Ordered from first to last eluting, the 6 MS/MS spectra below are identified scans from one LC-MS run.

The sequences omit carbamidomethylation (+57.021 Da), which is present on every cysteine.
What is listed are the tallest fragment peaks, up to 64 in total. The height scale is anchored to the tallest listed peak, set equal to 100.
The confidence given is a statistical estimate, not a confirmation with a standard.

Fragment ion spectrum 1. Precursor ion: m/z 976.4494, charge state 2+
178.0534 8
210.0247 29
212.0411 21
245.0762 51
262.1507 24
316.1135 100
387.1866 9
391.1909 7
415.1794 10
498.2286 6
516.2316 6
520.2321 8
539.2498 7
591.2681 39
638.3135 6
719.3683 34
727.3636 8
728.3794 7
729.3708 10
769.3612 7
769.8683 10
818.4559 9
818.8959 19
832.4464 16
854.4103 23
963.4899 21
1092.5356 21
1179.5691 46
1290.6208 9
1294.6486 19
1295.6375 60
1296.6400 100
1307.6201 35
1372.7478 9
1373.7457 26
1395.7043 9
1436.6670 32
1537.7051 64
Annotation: y(2) at 262.1507, y(3) at 391.1909, y(4) at 520.2321, y(5) at 591.2681, y(6) at 719.3683, y(7) at 832.4464, y(8) at 963.4899, y(9) at 1092.5356, y(10) at 1179.5691, y(11) at 1307.6201, y(12) at 1436.6670, y(13) at 1537.7051, y(13)++ at 769.3612, y(14)++ at 818.8959, y(15)++ at 854.4103, b(2) at 245.0762, b(3) at 316.1135, b(4) at 415.1794, b(5) at 516.2316, a(4) at 387.1866, y(13)++ 13C at 769.8683
Proposed peptide: DEAVTEQSEMLKAEESR
How sure: 0.99
Share of listed intensity explained: 63%; Backbone bonds with an ion: 14 of 16; Protein: Small ribosomal subunit protein bS6 (rpsF, Q9HUM9); Position in protein: 93-109; Species: Pseudomonas aeruginosa; Stretches of unproven order: D1-E2, S16-R17

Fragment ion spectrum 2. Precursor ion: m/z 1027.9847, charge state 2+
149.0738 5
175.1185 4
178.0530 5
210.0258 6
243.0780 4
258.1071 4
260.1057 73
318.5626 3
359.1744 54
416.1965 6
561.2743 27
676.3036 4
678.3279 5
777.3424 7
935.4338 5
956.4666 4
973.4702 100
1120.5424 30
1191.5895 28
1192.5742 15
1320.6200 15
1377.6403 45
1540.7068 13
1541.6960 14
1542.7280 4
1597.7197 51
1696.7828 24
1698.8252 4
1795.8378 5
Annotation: y(1) at 175.1185, y(5) at 561.2743, y(6) at 676.3036, y(7) at 777.3424, y(9) at 973.4702, y(10) at 1120.5424, y(11) at 1191.5895, y(12) at 1320.6200, y(13) at 1377.6403, y(14) at 1540.7068, y(15) at 1597.7197, y(16) at 1696.7828, y(17) at 1795.8378, b(2) at 260.1057, b(3) at 359.1744, b(6) at 678.3279, b(9) at 935.4338, b(2)-NH3 at 243.0780, internal-GEA at 258.1071
Proposed peptide: MQVVGYGEAFPVTDNASNR
How sure: 0.99
Share of listed intensity explained: 88%; Backbone bonds with an ion: 13 of 18; Protein: Probable outer membrane protein (PA2900, Q9HZU7); Position in protein: 228-246; Species: Pseudomonas aeruginosa; Stretches of unproven order: M1-Q2, P11-V12, N15-N18

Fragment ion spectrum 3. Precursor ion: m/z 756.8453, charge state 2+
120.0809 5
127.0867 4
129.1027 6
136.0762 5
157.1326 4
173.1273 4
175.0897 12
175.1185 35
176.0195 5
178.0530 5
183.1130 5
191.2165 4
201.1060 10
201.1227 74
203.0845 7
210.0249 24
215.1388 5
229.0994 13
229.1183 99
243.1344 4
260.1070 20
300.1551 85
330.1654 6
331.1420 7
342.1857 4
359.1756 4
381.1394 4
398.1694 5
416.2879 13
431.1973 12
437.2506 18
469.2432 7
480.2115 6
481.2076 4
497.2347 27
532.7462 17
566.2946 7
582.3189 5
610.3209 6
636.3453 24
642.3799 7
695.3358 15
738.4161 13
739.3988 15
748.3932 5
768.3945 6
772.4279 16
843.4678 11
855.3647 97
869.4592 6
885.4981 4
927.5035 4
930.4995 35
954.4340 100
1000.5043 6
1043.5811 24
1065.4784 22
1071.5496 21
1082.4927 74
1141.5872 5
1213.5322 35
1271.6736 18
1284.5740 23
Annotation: y(1) at 175.1185, y(3) at 437.2506, y(4) at 566.2946, y(5) at 695.3358, y(6) at 855.3647, y(7) at 954.4340, y(8) at 1082.4927, y(9) at 1213.5322, y(10) at 1284.5740, b(2) at 229.1183, b(3) at 300.1551, b(4) at 431.1973, y(8)-H2O++ at 532.7462, a(2) at 201.1227, internal-AM-CO at 175.0897, internal-AM at 203.0845, internal-MQ at 260.1070, internal-AMQ at 331.1420, internal-MQV at 359.1756, imm(Y) at 136.0762
Proposed peptide: DLAMQVCEEYVR
How sure: 0.99
Share of listed intensity explained: 64%; Backbone bonds with an ion: 9 of 11; Protein: 2-dehydro-3-deoxyphosphooctonate aldolase (kdsA, Q9ZFK4); Position in protein: 32-43; Species: Pseudomonas aeruginosa; Stretches of unproven order: D1-L2, Y10-V11
Apparently also in the isolation window: IEPMLSAGQVEALR, charge 2, m/z 757.41; its peaks: b(2) at 243.1344, y(7) at 772.4279, y(8) at 843.4678, y(9) at 930.4995, y(10) at 1043.5811, y(12) at 1271.6736

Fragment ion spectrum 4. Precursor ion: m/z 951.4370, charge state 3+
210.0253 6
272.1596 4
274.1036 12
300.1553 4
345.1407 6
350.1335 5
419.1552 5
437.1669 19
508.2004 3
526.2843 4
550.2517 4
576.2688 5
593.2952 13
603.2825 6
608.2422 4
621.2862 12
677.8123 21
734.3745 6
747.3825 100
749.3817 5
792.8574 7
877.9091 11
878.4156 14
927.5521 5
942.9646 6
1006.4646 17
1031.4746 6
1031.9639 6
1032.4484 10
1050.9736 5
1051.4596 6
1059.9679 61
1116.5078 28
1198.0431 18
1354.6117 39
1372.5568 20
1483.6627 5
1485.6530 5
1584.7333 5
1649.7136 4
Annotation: y(7) at 747.3825, y(10) at 1006.4646, y(13) at 1354.6117, y(13)++ at 677.8123, y(14) at 1483.6627, y(15)++ at 792.8574, y(17)++ at 877.9091, y(19)++ at 1031.4746, y(20)++ at 1059.9679, y(21)++ at 1116.5078, y(22)++ at 1198.0431, b(3) at 272.1596, b(6) at 621.2862, b(7) at 734.3745, y(20)-H2O++ at 1050.9736, y(20)-NH3++ at 1051.4596, b(6)-H2O at 603.2825, a(6) at 593.2952, internal-SGE at 274.1036, internal-ASGE at 345.1407, internal-GEY at 350.1335, internal-SGEY at 437.1669, internal-PNHGSD at 608.2422, y(17)++ 13C at 878.4156
Proposed peptide: LASGEYIGCFGLTEPNHGSDPGSMVTR
How sure: 0.90
Share of listed intensity explained: 81%; Backbone bonds with an ion: 11 of 26; Protein: glutaryl-CoA dehydrogenase (ETF) (gcdH, Q9I671); Position in protein: 128-154; Species: Pseudomonas aeruginosa; Stretches of unproven order: L1-S3, G4-E5, C9-F10, G11-L12, P15-H17, G18-D20, P21-R27

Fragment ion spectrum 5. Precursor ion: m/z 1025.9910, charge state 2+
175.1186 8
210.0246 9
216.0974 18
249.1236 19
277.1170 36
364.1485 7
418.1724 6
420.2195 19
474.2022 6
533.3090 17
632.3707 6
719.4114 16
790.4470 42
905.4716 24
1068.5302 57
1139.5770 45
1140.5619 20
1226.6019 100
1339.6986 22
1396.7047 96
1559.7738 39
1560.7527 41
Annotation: y(1) at 175.1186, y(4) at 420.2195, y(5) at 533.3090, y(6) at 632.3707, y(7) at 719.4114, y(8) at 790.4470, y(9) at 905.4716, y(10) at 1068.5302, y(11) at 1139.5770, y(12) at 1226.6019, y(13) at 1339.6986, y(14) at 1396.7047, y(15) at 1559.7738, b(2) at 277.1170, b(3) at 364.1485, b(4)-H2O at 474.2022, a(2) at 249.1236, internal-SQ at 216.0974
Proposed peptide: FESQYGLSAYDASVLSASR
How sure: 0.99
Share of listed intensity explained: 88%; Backbone bonds with an ion: 15 of 18; Protein: Aspartyl/glutamyl-tRNA(Asn/Gln) amidotransferase subunit B (gatB, Q9HVT7); Position in protein: 306-324; Species: Pseudomonas aeruginosa; Stretches of unproven order: F1-E2, S16-S18

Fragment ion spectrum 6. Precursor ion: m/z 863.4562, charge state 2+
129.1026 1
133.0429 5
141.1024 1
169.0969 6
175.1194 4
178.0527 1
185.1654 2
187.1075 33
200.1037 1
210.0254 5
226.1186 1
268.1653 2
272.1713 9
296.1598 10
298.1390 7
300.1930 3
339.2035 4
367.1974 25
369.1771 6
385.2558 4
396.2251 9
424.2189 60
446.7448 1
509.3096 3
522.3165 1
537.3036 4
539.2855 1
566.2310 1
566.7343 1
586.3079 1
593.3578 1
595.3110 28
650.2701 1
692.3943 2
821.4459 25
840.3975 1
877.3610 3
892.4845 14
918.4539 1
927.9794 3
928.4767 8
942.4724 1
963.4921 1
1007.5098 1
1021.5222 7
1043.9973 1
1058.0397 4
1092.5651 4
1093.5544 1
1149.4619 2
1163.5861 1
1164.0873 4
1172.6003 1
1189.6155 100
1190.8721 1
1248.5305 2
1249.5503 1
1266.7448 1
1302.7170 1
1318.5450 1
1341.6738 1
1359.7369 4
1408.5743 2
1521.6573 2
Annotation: y(1) at 175.1194, y(2) at 272.1713, y(3) at 385.2558, y(4) at 522.3165, y(5) at 593.3578, y(7) at 821.4459, y(8) at 892.4845, y(8)++ at 446.7448, y(9) at 1021.5222, y(10) at 1092.5651, y(11) at 1189.6155, y(11)++ at 595.3110, y(13) at 1359.7369, b(3) at 296.1598, b(4) at 367.1974, b(5) at 424.2189, b(6) at 537.3036, b(14) at 1341.6738, y(11)-NH3 at 1172.6003, y(11)-H2O++ at 586.3079, a(3) at 268.1653, a(4) at 339.2035, a(5) at 396.2251, a(6) at 509.3096, internal-PA-CO at 141.1024, internal-PA at 169.0969, internal-AAG at 200.1037, internal-PAE at 298.1390, internal-PAEA at 369.1771
Proposed peptide: (pyro)-QLAAGLPAEAPMAHLPR
How sure: 0.99
Share of listed intensity explained: 77%; Backbone bonds with an ion: 13 of 16; Protein: PvdL (pvdL, Q9I157); Position in protein: 655-671; Species: Pseudomonas aeruginosa; Stretches of unproven order: Q1-A3, P11-M12

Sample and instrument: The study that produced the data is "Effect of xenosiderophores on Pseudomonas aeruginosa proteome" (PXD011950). Origin (species): Pseudomonas aeruginosa PAO1. The study asks how Pseudomonas aeruginosa changes its proteome when it senses siderophores made by other microbes (xenosiderophores). PAO1 was grown under iron starvation with or without different xenosiderophores, and cell lysates were analysed by shotgun proteomics in biological triplicates. Digestion enzyme: trypsin. Instrument used: Q Exactive.